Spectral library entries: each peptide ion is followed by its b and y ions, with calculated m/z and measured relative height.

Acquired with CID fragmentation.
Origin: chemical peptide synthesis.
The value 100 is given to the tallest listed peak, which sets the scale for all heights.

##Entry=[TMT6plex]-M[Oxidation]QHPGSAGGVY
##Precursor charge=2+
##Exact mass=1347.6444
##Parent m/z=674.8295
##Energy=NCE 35
ProductMz,I,Ion
398.702,2,b5^2
442.218,2,b6^2
477.737,4,b7^2
505.264,2,b2
506.248,5,b8^2
534.758,29,b9^2
553.262,5,y6
584.293,63,b10^2
610.283,1,y7
642.323,100,b3
707.336,33,y8
796.397,2,b5

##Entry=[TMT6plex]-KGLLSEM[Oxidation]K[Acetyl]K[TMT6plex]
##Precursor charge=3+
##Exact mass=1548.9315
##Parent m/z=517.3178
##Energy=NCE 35
ProductMz,I,Ion
188.642,3,y1^2
273.694,10,y2^2
321.231,3,b4^2
347.212,48,y3^2
358.265,3,b1
364.747,6,b5^2
376.276,100,y1
411.733,18,y4^2
415.287,9,b2
429.268,22,b6^2
455.249,60,y5^2
502.786,46,b7^2
528.371,18,b3
546.381,55,y2
568.333,5,y7^2
587.839,83,b8^2
596.844,7,y8^2
641.455,53,b4
693.417,30,y3
728.487,20,b5
822.459,5,y4
857.529,17,b6
909.491,5,y5
1004.565,2,b7
1022.575,2,y6

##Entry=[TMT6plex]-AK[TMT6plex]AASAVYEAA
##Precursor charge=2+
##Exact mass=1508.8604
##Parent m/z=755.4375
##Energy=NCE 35
ProductMz,I,Ion
444.289,5,b5^2
479.808,21,b6^2
529.342,45,b7^2
610.874,35,b8^2
658.465,1,b2
675.395,100,b9^2
710.914,67,b10^2
729.502,1,b3
800.539,2,b4
887.571,2,b5
958.609,5,b6
1057.677,11,b7
1220.740,3,b8

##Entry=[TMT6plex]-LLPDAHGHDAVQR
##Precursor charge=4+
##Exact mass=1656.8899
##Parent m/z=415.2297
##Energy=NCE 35
ProductMz,I,Ion
175.119,2,y1
294.659,5,y5^2
303.178,13,y2
307.155,6,y8^3
330.834,100,y9^3
343.254,9,b1
357.536,4,b8^3
369.176,3,y10^3
391.699,9,y7^2
395.879,39,b9^3
401.527,11,y11^3
402.246,30,y3
419.558,2,b10^3
438.761,2,b6^2
452.580,2,b11^3
456.338,17,b2
460.228,10,y8^2
467.271,1,b7^2
473.283,8,y4
495.747,9,y9^2
535.801,10,b8^2
553.391,10,b3
588.310,3,y5
593.314,7,b9^2
601.787,9,y11^2
628.833,7,b10^2
668.418,32,b4
739.455,2,b5

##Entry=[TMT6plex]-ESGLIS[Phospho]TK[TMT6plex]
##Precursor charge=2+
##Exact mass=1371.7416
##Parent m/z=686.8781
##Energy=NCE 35
ProductMz,I,Ion
359.213,31,b1
376.276,52,y1
379.207,1,y4^2
446.245,18,b2
477.323,100,y2
503.266,10,b3
507.775,3,y7^2
616.350,43,b4
644.322,43,y3
729.434,49,b5
757.406,8,y4
870.490,5,y5
896.433,4,b6
927.511,10,y6
997.480,12,b7
1014.543,16,y7

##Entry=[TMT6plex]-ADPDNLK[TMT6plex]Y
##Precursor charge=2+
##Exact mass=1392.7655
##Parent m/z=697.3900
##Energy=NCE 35
ProductMz,I,Ion
301.207,8,b1
416.234,100,b2
539.339,7,y2
606.853,29,b7^2
628.314,26,b4
652.423,3,y3
742.357,3,b5
766.466,33,y4
855.441,2,b6
978.546,97,y6
1093.573,5,y7

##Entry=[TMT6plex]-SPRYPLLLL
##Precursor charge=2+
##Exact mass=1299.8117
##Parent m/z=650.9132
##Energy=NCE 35
ProductMz,I,Ion
245.186,4,y2
317.202,6,b1
358.270,4,y3
367.213,2,b4^2
415.740,1,b5^2
472.282,9,b6^2
528.824,41,b7^2
568.407,2,y5
570.356,4,b3
585.366,100,b8^2
731.470,2,y6
733.419,3,b4
943.556,6,b6
984.624,11,y8
1056.640,14,b7
1169.724,2,b8

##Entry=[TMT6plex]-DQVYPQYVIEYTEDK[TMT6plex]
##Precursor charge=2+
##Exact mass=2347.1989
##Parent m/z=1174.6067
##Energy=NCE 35
ProductMz,I,Ion
345.197,7,b1
376.276,12,y1
473.256,20,b2
491.303,5,y2
572.324,29,b3
620.345,3,y3
721.393,9,y4
735.387,63,b4
832.440,1,b5
884.456,18,y5
888.948,1,y12^2
960.499,8,b6
1013.499,17,y6
1123.562,11,b7
1126.583,21,y7
1222.631,15,b8
1225.651,13,y8
1335.715,11,b9
1388.715,11,y9
1464.757,11,b10
1516.773,3,y10
1613.826,100,y11
1627.821,6,b11
1728.868,2,b12
1776.889,24,y12
1857.911,5,b13
1875.958,6,y13
1972.938,24,b14